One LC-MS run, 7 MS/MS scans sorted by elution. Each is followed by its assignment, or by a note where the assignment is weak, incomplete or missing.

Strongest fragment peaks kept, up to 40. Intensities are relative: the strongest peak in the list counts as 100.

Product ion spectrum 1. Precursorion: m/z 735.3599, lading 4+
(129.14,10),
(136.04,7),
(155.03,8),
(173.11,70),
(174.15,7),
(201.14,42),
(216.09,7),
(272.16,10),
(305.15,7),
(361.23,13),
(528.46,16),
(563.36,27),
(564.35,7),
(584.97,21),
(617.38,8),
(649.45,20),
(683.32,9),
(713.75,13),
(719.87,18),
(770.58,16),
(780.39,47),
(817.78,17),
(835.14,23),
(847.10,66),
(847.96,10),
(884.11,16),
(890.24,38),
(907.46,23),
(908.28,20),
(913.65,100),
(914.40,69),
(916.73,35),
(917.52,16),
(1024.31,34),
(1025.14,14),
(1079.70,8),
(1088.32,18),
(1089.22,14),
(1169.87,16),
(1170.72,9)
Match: AEAESLYQSKYEELQ[+0.9840]ITAGRHGDSVR (confidence 85%)
Chemical formula: C125H196N36O46; Calculated monoisotopic mass: 2937.4104 Da; Precursor error: +0.0 ppm; Intensity explained: 69%; Cleavages seen: 14 of 25; Measured neutral mass: 2937.410 Da
Identified fragments:
913.65 → y24+++
173.11 → a2
847.10 → y22+++
780.39 → y20+++
201.14 → b2
890.24 → y23+++
916.73 → y16++
1024.31 → y18++
907.46 → y16-H2O++ or y24-H2O+++
835.14 → y15++
584.97 → y11++
649.45 → y12++
1088.32 → y19++
817.78 → y21+++
1169.87 → y20++
528.46 → y10++
770.58 → y14++
361.23 → y3
272.16 → b3
683.32 → y18+++
136.04 → Imm-Y

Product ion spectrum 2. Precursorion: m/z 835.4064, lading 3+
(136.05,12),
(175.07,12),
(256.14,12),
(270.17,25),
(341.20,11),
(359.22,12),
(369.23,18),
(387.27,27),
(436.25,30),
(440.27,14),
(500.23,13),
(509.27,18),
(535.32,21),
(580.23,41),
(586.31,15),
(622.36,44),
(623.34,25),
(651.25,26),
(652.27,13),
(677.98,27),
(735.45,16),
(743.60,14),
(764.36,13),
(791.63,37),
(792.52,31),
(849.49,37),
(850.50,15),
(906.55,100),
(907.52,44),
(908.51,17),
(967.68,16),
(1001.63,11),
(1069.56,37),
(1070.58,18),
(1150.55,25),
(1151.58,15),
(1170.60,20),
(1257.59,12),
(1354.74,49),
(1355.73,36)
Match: ISSVLAGGSC[+47.9847]RAPSTYGGGLSVSSSR (confidence 80%)
Measured neutral mass: 2503.197 Da
Identified fragments:
906.55 → y10
1354.74 → y14
622.36 → y6
907.52 → y10 13C
849.49 → y9
791.63 → y16++
1069.56 → y11
1355.73 → y14 13C
436.25 → y4
677.98 → y14++
387.27 → b4
1150.55 → b12
270.17 → b3-H2O
535.32 → y5
1170.60 → y12
369.23 → b4-H2O
1070.58 → y11 13C
967.68 → y20++
735.45 → y7
1151.58 → b12 13C
850.50 → y9 13C
500.23 → b5
175.07 → y1
359.22 → a4
1257.59 → y13
136.05 → Imm-Y

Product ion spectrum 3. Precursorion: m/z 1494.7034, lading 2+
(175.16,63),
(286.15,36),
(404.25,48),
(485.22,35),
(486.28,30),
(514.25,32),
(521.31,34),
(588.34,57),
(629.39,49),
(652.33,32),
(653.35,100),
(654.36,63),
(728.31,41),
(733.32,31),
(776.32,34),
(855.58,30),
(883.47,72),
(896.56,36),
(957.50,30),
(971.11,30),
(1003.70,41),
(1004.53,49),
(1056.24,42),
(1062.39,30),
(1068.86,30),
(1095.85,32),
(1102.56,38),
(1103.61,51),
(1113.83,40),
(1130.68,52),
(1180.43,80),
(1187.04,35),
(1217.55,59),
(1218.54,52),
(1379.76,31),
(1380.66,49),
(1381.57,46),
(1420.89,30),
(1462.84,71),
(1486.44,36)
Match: GLDVEDVKFVINYDYPNSSEDYIHR selected as M+1 (confidence 55%); else GLDVEDVKFVIN[+0.9840]YDYPNSSEDYIHR (confidence 15%); else GLDVEDVKFVINYDYPN[+0.9840]SSEDYIHR (confidence 10%)
Measured neutral mass: 2987.392 Da (M+1 peak)
Identified fragments (top candidate):
1180.43 → y19++
175.16 → y1
1217.55 → y10
588.34 → y4
1130.68 → y18++
1218.54 → y10 13C
629.39 → b6
1380.66 → y11
1381.57 → y11 13C
728.31 → b7
1102.56 → b10
286.15 → b3
514.25 → b5

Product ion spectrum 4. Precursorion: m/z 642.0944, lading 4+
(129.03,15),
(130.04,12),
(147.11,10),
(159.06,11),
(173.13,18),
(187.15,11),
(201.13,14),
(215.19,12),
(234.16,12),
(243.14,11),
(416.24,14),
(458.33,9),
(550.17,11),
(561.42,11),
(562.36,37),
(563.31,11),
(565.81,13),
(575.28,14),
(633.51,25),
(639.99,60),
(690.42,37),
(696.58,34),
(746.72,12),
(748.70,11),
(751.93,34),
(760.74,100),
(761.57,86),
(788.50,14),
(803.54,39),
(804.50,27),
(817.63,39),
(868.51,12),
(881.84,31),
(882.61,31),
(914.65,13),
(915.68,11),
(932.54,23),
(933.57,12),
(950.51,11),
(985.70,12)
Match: EVTQLRHGVQ[+0.9840]ELEIELQSQLSK (confidence 50%); else EVTQ[+0.9840]LRHGVQELEIELQSQLSK (confidence 40%)
Same sequence; the site is what is uncertain.
Measured neutral mass: 2564.348 Da
Identified fragments (top candidate):
760.74 → b13++
639.99 → b11++
803.54 → y7
817.63 → b14++
562.36 → y5
690.42 → y6
696.58 → b12++
751.93 → b13-H2O++
881.84 → b15++
932.54 → y8
575.28 → b10++
201.13 → a2
933.57 → y8 13C
234.16 → y2
563.31 → y5 13C
147.11 → y1
458.33 → b4 or y4-NH3

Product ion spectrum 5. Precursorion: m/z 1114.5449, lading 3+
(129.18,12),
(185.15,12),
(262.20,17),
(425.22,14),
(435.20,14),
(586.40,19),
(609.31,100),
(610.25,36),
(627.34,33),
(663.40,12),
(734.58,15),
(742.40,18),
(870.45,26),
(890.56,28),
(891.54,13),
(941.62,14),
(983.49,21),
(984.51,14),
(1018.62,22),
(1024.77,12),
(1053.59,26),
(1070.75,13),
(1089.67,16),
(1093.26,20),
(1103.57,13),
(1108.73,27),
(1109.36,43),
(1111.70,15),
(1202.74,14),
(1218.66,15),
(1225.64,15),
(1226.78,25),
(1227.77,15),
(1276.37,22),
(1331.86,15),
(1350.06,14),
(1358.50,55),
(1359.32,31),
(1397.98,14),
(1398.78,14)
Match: LASYLDKVQALEEANNDLENKIQDW[+15.9949]YDK (confidence 90%)
Chemical formula: C147H225N37O52; Calculated monoisotopic mass: 3340.6099 Da; Precursor error: +0.9 ppm; Intensity explained: 78%; Cleavages seen: 20 of 27; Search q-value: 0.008; Measured neutral mass: 3340.613 Da
Identified fragments:
609.31 → y4-H2O
1358.50 → b24++
610.25 → y4-H2O 13C
627.34 → y4
890.56 → b8
1108.73 → p-H2O+++
870.45 → y6
1053.59 → y26+++
1226.78 → y20++
1018.62 → b9
1276.37 → y21++
983.49 → y7
742.40 → y5
262.20 → y2
1089.67 → b10
1225.64 → y9
734.58 → y11++
1331.86 → b12
1111.70 → y8
1397.98 → y23++
1202.74 → b11
425.22 → y3
941.62 → y15++
984.51 → y7 13C
435.20 → b4
1070.75 → y17++
891.54 → b8 13C
663.40 → b6
185.15 → b2
129.18 → y1-H2O

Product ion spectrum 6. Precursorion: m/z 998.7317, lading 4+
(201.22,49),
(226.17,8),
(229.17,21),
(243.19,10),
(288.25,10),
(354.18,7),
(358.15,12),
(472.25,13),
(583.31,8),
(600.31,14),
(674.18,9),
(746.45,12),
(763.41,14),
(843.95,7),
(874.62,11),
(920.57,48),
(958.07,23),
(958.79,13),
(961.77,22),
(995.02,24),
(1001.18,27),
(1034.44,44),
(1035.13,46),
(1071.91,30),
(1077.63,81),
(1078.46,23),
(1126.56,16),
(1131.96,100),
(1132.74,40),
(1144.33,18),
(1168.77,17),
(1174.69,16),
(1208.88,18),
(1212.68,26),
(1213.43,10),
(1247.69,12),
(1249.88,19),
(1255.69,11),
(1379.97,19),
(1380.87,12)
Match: DIENQYETQITQIEHEVSSSGQEVQSSAKEVTQ[+0.9840]LR (confidence 80%); else DIENQYETQITQIEHEVSSSGQEVQ[+0.9840]SSAKEVTQLR (confidence 10%)
Same sequence; the site is what is uncertain.
Measured neutral mass: 3990.898 Da
Identified fragments (top candidate):
1131.96 → y30+++
1077.63 → y29+++
201.22 → a2
920.57 → y25+++
1034.44 → y28+++
1212.68 → y32+++
958.07 → y26+++
961.77 → y18++
229.17 → b2
1379.97 → y25++
1144.33 → y21++
1208.88 → y22++
1174.69 → y31+++
763.41 → b6
600.31 → b5
472.25 → b4
1247.69 → y11
358.15 → b3
746.45 → y6
1255.69 → y33+++
874.62 → y7
288.25 → y2
674.18 → y12++
583.31 → b5-NH3
843.95 → y23+++

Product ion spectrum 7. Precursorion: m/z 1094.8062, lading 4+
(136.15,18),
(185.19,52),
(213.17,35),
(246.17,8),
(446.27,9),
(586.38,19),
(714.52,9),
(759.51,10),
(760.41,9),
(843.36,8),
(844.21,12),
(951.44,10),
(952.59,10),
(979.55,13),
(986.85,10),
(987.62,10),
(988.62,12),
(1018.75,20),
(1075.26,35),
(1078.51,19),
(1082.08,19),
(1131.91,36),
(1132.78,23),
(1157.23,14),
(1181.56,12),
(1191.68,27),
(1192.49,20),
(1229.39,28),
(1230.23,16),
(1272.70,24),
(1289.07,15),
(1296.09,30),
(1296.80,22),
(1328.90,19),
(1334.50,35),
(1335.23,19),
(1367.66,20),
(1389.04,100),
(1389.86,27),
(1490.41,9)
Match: VLYDAEISQIHQSVTDTNVILSM[+15.9949]DNSRNLDLDSIIAEVK selected as M+1 (confidence 85%); else VLYDAEISQIHQSVTDTNVILSM[+15.9949]DNSRN[+0.9840]LDLDSIIAEVK (confidence 5%)
The extra dalton could be deamidation or an isotope peak.
Chemical formula: C187H308N50O68S; Calculated monoisotopic mass: 4374.1901 Da; Intensity explained: 45%; Cleavages seen: 15 of 38; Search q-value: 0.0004; Measured neutral mass: 4375.196 Da (M+1 peak)
Identified fragments (top candidate):
185.19 → a2
1131.91 → y20++
1334.50 → b36+++
213.17 → b2
1075.26 → y19++
1296.09 → y35+++
1191.68 → y32+++
1018.75 → y18++
1082.08 → y29+++
136.15 → Imm-Y
1289.07 → y23++
1181.56 → y21++
844.21 → y15++
759.51 → y7
951.44 → b17++
446.27 → y4
246.17 → y2

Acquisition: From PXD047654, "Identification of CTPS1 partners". The sample was taken from Homo sapiens. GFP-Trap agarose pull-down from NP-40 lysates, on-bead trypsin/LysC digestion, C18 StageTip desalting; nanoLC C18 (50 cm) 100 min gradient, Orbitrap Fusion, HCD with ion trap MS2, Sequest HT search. Sample conditions: strain: HEK293T; material: cells; extract: GFP-Trap immunoprecipitate, on-bead tryptic digest. Digested with trypsin. Instrument: Orbitrap Fusion, HCD. Low-resolution MS/MS; allow 0.5 m/z on fragment masses.